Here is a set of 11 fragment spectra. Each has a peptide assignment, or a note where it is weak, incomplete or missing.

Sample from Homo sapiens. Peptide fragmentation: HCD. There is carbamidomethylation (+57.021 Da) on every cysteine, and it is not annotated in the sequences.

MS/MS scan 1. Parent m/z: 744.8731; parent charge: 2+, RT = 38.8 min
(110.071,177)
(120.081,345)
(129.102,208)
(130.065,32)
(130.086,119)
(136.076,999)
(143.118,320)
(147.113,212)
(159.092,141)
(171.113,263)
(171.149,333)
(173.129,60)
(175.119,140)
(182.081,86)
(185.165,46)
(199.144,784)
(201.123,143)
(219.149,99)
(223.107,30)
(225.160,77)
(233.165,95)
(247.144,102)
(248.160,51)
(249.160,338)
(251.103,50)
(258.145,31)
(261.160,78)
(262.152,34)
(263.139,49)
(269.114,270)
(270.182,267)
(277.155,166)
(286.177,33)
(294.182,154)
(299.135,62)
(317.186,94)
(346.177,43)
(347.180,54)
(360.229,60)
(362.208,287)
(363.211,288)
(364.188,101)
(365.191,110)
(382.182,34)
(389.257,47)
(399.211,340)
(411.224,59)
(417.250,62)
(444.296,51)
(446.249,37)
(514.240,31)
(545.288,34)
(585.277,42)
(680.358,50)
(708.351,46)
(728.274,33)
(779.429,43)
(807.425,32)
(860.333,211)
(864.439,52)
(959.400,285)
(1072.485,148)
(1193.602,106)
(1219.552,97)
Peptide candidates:
* GIVFLVDCADHSR	99%
Identified fragments: Imm-H 110.071 | Imm-F 120.081 | a2 143.118 | b2 171.113 | y1 175.119 | y2 262.152 | b3 270.182 | int IVF 360.229 | y3-NH3 382.182 | a4 389.257 | y3 399.211 | b4 417.250 | y4 514.240 | y5 585.277 | y6-NH3 728.274 | y7 860.333 | y8 959.400 | y9 1072.485 | y10 1219.552

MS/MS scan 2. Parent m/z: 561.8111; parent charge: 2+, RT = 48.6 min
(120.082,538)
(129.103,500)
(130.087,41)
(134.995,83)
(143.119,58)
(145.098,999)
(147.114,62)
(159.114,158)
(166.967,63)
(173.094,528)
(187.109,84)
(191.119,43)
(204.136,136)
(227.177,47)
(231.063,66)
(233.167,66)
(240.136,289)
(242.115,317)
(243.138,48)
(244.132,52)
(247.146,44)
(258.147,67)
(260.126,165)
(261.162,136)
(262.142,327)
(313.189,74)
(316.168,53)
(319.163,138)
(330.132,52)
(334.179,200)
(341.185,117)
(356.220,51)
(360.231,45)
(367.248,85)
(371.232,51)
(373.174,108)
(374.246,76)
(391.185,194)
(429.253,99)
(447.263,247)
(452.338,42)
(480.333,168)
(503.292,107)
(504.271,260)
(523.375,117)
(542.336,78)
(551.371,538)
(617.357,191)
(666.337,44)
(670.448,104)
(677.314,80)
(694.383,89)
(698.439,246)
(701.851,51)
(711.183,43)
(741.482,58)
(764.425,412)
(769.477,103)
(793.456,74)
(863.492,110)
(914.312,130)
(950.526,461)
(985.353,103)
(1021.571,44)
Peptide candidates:
* TASVFLLEKD	99%
Identified fragments: Imm-F 120.082 | a2 145.098 | int SV-CO 159.114 | b2 173.094 | int SV 187.109 | int LL 227.177 | int FL-CO 233.167 | int EK-H2O 240.136 | b3-H2O 242.115 | int LE 243.138 | y2-H2O 244.132 | int VF 247.146 | int EK 258.147 | b3 260.126 | int FL 261.162 | y2 262.142 | int SVF-H2O 316.168 | int SVF 334.179 | b4-H2O 341.185 | int LLE 356.220 | int VFL 360.231 | int LEK 371.232 | y3-H2O 373.174 | int FLL 374.246 | y3 391.185 | int SVFL 447.263 | int FLLE 503.292 | y4 504.271 | y5 617.357 | y6 764.425 | y7 863.492 | y8 950.526 | y9 1021.571

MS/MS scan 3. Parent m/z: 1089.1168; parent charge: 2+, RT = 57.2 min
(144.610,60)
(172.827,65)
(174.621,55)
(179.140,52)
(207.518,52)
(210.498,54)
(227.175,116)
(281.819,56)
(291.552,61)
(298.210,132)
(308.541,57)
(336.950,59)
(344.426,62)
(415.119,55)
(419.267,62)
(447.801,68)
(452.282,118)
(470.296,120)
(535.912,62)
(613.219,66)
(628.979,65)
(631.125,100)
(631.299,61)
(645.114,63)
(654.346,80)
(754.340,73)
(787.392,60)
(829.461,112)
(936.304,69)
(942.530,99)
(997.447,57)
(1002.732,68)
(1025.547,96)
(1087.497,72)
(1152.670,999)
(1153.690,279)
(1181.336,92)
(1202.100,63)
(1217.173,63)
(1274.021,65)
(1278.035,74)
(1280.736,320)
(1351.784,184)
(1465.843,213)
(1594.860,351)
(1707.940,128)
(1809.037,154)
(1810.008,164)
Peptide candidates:
* IIAATIENAQPILQIDNARL	90%
Identified fragments: b2 227.175 | b3 298.210 | b5-H2O 452.282 | b5 470.296 | y7 829.461 | y8 942.530 | b10 1025.547 | y10 1152.670 | y11 1280.736 | y12 1351.784 | y14 1594.860 | y15 1707.940

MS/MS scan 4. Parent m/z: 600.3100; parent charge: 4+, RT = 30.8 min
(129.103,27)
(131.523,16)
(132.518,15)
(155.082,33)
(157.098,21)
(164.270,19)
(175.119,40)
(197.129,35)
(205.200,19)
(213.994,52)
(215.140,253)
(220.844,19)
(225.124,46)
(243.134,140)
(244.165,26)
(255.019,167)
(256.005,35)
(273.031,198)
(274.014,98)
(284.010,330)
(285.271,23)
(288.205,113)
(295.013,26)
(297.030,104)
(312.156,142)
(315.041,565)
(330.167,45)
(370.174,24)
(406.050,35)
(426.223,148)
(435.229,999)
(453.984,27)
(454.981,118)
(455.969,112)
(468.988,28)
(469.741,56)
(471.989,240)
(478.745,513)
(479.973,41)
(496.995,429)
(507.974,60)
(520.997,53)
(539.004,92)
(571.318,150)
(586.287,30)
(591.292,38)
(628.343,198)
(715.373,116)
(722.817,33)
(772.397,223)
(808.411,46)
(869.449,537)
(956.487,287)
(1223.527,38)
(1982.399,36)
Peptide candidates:
* (+42.01)-RVITEEMNGKEISPGSGPGEIR	90%
Identified fragments: int PG 155.082 | y1 175.119 | int IT-H2O 197.129 | int IT 215.140 | int EI-H2O 225.124 | int EI 243.134 | y2 288.205 | int EIS-H2O 312.156 | int EIS 330.167 | y9-H2O^2+ 426.223 | y9^2+ 435.229 | y10-H2O^2+ 469.741 | y10^2+ 478.745 | y5 571.318 | y12-NH3^2+ 591.292 | y6 628.343 | y7 715.373 | y8 772.397 | y9 869.449 | y10 956.487

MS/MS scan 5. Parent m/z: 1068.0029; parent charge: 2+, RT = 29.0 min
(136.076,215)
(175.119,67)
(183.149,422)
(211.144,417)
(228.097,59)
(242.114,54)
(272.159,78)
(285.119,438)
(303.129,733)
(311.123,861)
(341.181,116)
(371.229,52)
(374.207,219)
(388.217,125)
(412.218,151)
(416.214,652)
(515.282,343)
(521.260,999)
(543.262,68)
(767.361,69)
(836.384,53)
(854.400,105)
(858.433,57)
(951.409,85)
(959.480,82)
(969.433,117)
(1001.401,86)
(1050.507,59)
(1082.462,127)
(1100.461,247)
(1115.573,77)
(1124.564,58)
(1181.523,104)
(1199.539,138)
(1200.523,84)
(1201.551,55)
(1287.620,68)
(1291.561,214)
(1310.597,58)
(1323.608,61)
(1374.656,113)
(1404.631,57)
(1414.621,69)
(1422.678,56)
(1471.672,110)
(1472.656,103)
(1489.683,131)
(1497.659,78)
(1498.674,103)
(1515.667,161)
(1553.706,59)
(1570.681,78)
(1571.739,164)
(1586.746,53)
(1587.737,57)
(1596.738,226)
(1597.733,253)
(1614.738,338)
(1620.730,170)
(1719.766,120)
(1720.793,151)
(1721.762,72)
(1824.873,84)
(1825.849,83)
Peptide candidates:
* (+43.01)-TTGIVMDSGDGVTHTVPIYE	99%
Identified fragments: Imm-Y 136.076 | int PI-CO 183.149 | int PI 211.144 | b2-H2O 228.097 | int TGI 272.159 | b3-H2O 285.119 | b3 303.129 | y2 311.123 | int TGIV 371.229 | int PIY 374.207 | a4 388.217 | b4 416.214 | b5 515.282 | y4 521.260 | y7 858.433 | y8 959.480 | y10 1115.573 | y12 1287.620 | y13 1374.656 | b14 1414.621 | y14-H2O 1471.672 | y14 1489.683 | b15-H2O 1497.659 | b15-H2O iso1 1498.674 | b15 1515.667 | a16 1586.746 | a16 iso1 1587.737 | b16-H2O 1596.738 | b16-H2O iso1 1597.733 | b16 1614.738 | y15 1620.730 | b18 1824.873

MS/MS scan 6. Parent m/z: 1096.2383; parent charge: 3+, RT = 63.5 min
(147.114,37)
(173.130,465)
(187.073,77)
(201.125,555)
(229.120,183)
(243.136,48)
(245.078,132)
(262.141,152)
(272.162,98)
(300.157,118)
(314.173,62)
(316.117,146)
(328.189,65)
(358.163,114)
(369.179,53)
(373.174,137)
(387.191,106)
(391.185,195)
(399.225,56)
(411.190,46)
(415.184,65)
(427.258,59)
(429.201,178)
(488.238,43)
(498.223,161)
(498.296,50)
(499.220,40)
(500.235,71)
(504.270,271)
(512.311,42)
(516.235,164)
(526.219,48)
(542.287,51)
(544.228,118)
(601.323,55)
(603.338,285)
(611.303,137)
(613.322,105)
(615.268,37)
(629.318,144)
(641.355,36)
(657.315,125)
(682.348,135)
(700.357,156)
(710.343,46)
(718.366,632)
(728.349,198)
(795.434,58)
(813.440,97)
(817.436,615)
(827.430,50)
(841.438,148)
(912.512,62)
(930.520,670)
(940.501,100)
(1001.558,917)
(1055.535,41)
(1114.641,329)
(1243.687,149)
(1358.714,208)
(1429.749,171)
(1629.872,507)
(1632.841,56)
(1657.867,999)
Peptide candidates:
* VGVGQVGM(+15.99)ACAISILGKSLADELALVDVLEDK	90%
Identified fragments: y1 147.114 | int IS-CO 173.130 | int AD 187.073 | int IS 201.125 | int EL 243.136 | int DE 245.078 | y2 262.141 | int AIS 272.162 | int LAD 300.157 | int ELA 314.173 | int ADE 316.117 | int LVD 328.189 | int DEL 358.163 | y3-H2O 373.174 | int SLAD 387.191 | y3 391.185 | int ALVD 399.225 | int ELAL 427.258 | int LADE 429.201 | y4 504.270 | y5 603.338 | y6-H2O 700.357 | y6 718.366 | y7 817.436 | y8-H2O 912.512 | y8 930.520 | y9 1001.558 | y10 1114.641 | y11 1243.687 | y12 1358.714 | y13 1429.749 | y15 1629.872

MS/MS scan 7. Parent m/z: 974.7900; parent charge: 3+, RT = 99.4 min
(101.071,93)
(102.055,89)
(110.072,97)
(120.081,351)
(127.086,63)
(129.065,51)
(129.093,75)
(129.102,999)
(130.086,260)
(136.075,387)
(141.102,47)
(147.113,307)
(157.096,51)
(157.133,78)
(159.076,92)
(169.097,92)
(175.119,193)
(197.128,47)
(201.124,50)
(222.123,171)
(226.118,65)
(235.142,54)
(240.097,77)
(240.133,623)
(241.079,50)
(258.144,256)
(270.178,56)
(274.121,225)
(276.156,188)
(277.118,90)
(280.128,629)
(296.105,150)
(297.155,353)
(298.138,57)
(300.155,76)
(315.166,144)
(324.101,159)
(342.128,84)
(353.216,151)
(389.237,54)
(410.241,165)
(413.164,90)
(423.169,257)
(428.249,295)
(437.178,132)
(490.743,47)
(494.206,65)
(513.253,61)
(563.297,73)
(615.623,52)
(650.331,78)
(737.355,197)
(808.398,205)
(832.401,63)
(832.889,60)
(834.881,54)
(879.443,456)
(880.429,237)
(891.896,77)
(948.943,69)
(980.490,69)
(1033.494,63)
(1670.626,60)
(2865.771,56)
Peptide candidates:
* KEKLCYVALDFEN(+0.98)EMATAASSSSLEK	80%
* KEKLCYVALDFENEMATAASSSSLEK at M+1	10%
Either deamidation, or the instrument picked a heavier isotope.
Identified fragments for the leading candidate: Imm-E 102.055 | Imm-F 120.081 | y1-H2O 129.102 | y1-NH3 130.086 | Imm-Y 136.075 | y1 147.113 | b2-H2O 240.133 | b2 258.144 | y2 276.156 | int ALD 300.155 | int ATAA 315.166 | y3 389.237 | int CYV 423.169 | y10^2+ 490.743 | int CYVA 494.206 | y5 563.297 | y6 650.331 | y7 737.355 | y8 808.398 | y9 879.443 | y10 980.490 | y11-H2O 1033.494

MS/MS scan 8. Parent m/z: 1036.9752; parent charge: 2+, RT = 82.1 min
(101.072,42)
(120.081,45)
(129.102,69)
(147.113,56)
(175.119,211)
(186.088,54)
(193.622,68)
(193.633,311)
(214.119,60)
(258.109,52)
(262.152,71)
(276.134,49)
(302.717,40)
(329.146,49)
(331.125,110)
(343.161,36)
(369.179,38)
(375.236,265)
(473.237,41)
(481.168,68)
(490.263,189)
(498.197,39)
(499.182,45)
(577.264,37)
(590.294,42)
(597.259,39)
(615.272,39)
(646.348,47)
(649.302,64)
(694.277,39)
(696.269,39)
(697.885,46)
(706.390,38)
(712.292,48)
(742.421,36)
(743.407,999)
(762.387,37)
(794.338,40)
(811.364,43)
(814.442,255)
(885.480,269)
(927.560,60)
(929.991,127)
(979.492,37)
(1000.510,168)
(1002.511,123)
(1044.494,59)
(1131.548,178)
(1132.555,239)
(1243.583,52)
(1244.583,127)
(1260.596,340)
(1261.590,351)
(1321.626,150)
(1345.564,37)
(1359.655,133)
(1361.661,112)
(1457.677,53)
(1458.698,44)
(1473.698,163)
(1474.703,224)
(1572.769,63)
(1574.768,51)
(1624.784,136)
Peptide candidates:
* (+42.01)-QTGGDVNVEMDAAPGVDLSR	90%
Identified fragments: Imm-Q 101.072 | y1 175.119 | int VN 214.119 | int DAA 258.109 | y2 262.152 | b3 329.146 | int TGGD 331.125 | int NVE 343.161 | int PGVD 369.179 | y3 375.236 | y4-NH3 473.237 | y4 490.263 | y6 646.348 | y7 743.407 | y8 814.442 | y9 885.480 | y10 1000.510 | y11 1131.548 | y11 iso1 1132.555 | y12 1260.596 | y12 iso1 1261.590 | y13 1359.655 | y14 1473.698 | y14 iso1 1474.703 | y15 1572.769

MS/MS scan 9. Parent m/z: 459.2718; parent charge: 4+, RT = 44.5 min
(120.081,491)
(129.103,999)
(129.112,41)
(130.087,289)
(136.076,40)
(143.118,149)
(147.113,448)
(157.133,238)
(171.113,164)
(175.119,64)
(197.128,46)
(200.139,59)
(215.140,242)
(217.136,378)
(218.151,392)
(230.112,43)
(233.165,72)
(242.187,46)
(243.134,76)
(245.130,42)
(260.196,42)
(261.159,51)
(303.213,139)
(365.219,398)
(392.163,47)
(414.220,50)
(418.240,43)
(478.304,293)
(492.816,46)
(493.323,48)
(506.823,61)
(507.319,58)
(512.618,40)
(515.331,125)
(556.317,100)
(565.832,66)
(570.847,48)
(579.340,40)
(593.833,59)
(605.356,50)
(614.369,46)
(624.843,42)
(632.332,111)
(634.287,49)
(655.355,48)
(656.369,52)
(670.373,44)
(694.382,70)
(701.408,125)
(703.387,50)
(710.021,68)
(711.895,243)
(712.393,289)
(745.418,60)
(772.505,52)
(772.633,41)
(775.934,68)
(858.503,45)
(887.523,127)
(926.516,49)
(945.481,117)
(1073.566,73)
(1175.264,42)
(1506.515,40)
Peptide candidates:
* (+42.01)-IKKLSRPFQSEIFAK	99%
Identified fragments: Imm-F 120.081 | y1-H2O 129.103 | y1-NH3 130.087 | y1 147.113 | y2-H2O 200.139 | y2 218.151 | y3 365.219 | y4 478.304 | b8^2+ 506.823 | b9^2+ 570.847 | b10-H2O^2+ 605.356 | b10^2+ 614.369 | y11^2+ 655.355 | b11-NH3^2+ 670.373 | y6 694.382 | y12-NH3^2+ 703.387 | y12^2+ 711.895 | y12^2+ iso1 712.393 | y13^2+ 775.934

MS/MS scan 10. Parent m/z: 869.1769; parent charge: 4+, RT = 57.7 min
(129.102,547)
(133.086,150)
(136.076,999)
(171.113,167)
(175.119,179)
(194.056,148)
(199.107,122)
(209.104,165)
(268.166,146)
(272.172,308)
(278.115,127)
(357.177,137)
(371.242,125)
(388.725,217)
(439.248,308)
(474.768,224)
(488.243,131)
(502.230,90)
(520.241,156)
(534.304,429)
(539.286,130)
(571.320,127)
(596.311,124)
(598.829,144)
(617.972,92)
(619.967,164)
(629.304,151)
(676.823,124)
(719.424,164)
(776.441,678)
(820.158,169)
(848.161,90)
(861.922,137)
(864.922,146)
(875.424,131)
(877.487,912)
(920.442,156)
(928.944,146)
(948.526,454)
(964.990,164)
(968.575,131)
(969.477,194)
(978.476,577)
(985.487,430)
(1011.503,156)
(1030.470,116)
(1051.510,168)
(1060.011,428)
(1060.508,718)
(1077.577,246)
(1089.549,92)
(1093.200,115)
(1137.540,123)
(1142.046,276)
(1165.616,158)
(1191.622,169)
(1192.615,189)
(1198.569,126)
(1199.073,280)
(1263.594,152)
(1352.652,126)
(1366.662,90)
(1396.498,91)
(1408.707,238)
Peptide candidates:
* PTGTYHGDSDLQLDRISVYYNEATGGKYVPR at M+1	90%
Identified fragments: Imm-Y 136.076 | a2 171.113 | y1 175.119 | b2 199.107 | y2 272.172 | int YN 278.115 | b4 357.177 | y3 371.242 | y7^2+ 388.725 | y8^2+ 439.248 | y9^2+ 474.768 | b5-H2O 502.230 | b5 520.241 | y4 534.304 | y10^2+ 539.286 | y11^2+ 596.311 | y6 719.424 | y7 776.441 | y8 877.487 | b17^2+ 928.944 | y9 948.526 | b18-H2O^2+ 969.477 | b18^2+ 978.476 | b19-NH3^2+ 1051.510 | b19^2+ 1060.011 | b19^2+ iso1 1060.508 | y10 1077.577 | y11 1191.622 | y11 iso1 1192.615 | b21^2+ 1198.569 | b21^2+ iso1 1199.073 | y25^2+ 1408.707

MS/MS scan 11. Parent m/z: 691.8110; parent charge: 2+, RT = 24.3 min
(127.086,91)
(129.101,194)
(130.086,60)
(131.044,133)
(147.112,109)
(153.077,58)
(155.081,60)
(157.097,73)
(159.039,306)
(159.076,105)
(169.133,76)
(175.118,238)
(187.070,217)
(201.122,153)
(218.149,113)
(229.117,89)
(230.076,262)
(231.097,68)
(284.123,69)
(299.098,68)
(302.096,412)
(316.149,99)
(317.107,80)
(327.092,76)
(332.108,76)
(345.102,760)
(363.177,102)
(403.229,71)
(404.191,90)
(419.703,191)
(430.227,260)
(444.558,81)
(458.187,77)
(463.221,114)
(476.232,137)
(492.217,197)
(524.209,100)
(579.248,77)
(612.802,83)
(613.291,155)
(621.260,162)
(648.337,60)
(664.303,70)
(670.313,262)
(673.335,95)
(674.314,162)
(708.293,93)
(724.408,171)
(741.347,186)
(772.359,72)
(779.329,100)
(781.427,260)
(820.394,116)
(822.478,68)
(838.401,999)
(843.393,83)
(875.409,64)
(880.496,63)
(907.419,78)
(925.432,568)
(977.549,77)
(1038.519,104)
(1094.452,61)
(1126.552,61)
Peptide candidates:
* (+43.01)-DADLSPAGHEEAK	99%
Identified fragments: y1-H2O 129.101 | y1-NH3 130.086 | a1 131.044 | y1 147.112 | b1 159.039 | int AD-CO 159.076 | int AD 187.070 | y2-NH3 201.122 | y2 218.149 | int DL 229.117 | b2 230.076 | int DLS 316.149 | a3 317.107 | b3-H2O 327.092 | b3 345.102 | int PAGH 363.177 | y8^2+ 419.703 | b4 458.187 | y9^2+ 463.221 | y4 476.232 | int PAGHE 492.217 | y5 613.291 | int PAGHEE 621.260 | y6 670.313 | y7 741.347 | y8-H2O 820.394 | y8 838.401 | y9-H2O 907.419 | y9 925.432 | y10 1038.519